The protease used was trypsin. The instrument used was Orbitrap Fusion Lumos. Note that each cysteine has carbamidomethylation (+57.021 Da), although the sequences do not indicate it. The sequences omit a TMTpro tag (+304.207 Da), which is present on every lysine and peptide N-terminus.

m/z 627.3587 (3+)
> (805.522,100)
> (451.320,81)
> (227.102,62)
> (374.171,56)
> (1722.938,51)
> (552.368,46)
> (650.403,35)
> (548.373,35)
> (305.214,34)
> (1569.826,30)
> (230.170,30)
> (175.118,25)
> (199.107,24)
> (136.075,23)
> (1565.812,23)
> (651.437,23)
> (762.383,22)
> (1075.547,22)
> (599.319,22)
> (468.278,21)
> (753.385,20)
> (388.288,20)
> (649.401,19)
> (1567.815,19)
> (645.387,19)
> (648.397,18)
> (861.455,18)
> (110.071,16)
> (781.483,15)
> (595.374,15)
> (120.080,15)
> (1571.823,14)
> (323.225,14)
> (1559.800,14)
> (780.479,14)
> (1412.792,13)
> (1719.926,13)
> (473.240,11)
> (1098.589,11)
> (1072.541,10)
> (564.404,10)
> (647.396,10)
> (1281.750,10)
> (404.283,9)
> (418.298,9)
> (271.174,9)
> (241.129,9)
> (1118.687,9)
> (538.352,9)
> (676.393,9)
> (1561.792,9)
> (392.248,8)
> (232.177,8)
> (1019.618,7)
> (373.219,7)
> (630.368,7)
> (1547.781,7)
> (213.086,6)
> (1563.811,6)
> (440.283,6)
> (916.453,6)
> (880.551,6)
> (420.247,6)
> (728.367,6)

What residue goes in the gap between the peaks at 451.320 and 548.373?
It works out to 97.053, which fits proline (P) (residue mass 97.053).

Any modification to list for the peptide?
No reportable modification.

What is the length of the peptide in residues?
It has 10 residues.

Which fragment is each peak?
451.32 [y1 +K]; 548.37 [y2 +P]; 805.52 [y4 +TR]; 1019.62 [y6 +VD]; 1118.69 [y7 +V]; 1281.75 [y8 +Y]; 1412.79 [y9 +M]; 468.28 [b1 +Y]; 599.32 [b2 +M]; 762.38 [b3 +Y]; 861.46 [b4 +V]; 1075.55 [b6 +VD]; 440.28 [a1]; 136.08 [Y immonium]; 305.21 [intact tag]

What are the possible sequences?
YMYVVDTRPK
How sure: 99%

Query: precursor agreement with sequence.
Computed m/z 627.3580, giving +1.1 ppm error.

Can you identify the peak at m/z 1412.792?
The peak at m/z 1412.792 comes from y9, that is, the last 9 residues (MYVVDTRPK), charge 1+.

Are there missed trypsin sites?
Missed cleavages: none.